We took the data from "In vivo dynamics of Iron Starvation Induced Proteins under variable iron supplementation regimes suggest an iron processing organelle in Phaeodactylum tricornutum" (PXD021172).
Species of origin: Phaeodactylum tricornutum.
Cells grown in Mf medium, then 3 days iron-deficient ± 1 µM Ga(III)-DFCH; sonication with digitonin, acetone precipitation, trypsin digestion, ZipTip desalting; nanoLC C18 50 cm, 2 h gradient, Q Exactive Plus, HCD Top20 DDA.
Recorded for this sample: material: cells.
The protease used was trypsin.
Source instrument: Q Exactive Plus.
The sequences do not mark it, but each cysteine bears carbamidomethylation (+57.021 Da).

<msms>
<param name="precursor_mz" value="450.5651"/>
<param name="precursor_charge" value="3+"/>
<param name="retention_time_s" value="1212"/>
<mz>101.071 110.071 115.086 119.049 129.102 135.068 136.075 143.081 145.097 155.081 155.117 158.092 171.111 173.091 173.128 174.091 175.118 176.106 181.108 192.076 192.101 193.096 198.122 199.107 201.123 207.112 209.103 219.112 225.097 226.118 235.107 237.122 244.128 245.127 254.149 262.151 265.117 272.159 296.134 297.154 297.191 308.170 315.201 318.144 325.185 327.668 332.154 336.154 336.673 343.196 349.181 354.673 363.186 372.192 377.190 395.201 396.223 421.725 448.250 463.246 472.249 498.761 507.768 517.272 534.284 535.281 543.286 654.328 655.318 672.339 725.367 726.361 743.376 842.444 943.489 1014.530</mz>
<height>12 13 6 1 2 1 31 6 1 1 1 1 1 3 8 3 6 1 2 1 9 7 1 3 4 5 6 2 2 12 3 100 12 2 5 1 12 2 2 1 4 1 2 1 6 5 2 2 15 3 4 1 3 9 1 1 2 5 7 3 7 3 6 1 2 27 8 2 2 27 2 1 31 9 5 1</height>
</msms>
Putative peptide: TYAATVAHSVSSR
How sure: very strong
Also possible: nothing close
Theoretical neutral mass: 1348.6735 Da
Precursor error: -0.0 ppm
Bond coverage: 11 of 12
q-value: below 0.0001
Residues whose order the peaks leave open: T1-Y2
Peak assignments: 175.12 y(1) +R | 262.15 y(2) +S | 349.18 y(3) +S | 448.25 y(4) +V | 535.28 y(5) +S | 672.34 y(6) +H | 336.67 y(6) 2+ | 743.38 y(7) +A | 372.19 y(7) 2+ | 842.44 y(8) +V | 421.73 y(8) 2+ | 943.49 y(9) +T | 472.25 y(9) 2+ | 1014.53 y(10) +A | 507.77 y(10) 2+ | 543.29 y(11) 2+ +A | 265.12 b(2) +TY | 336.15 b(3) +A | 158.09 y(1)-NH3 | 332.15 y(3)-NH3 | 517.27 y(5)-H2O | 654.33 y(6)-H2O | 655.32 y(6)-NH3 | 327.67 y(6)-H2O 2+ | 725.37 y(7)-H2O | 363.19 y(7)-H2O 2+ | 463.25 y(9)-H2O 2+ | 498.76 y(10)-H2O 2+ | 534.28 y(11)-H2O 2+ | 318.14 b(3)-H2O | 237.12 a(2) | 115.09 int. AA-CO | 143.08 int. AA | 145.10 int. AT-CO | 155.08 int. AT-H2O | 171.11 int. VA | 173.09 int. AT | 173.13 int. TV-CO | 181.11 int. AH-CO | 201.12 int. TV | 207.11 int. YA-CO | 209.10 int. AH | 225.10 int. HS | 226.12 int. AAT-H2O | 235.11 int. YA | 244.13 int. AAT | 254.15 int. ATV-H2O | 272.16 int. ATV | 296.13 int. AHS | 308.17 int. VAH | 343.20 int. AATV | 395.20 int. VAHS | 110.07 imm(H) | 136.08 imm(Y)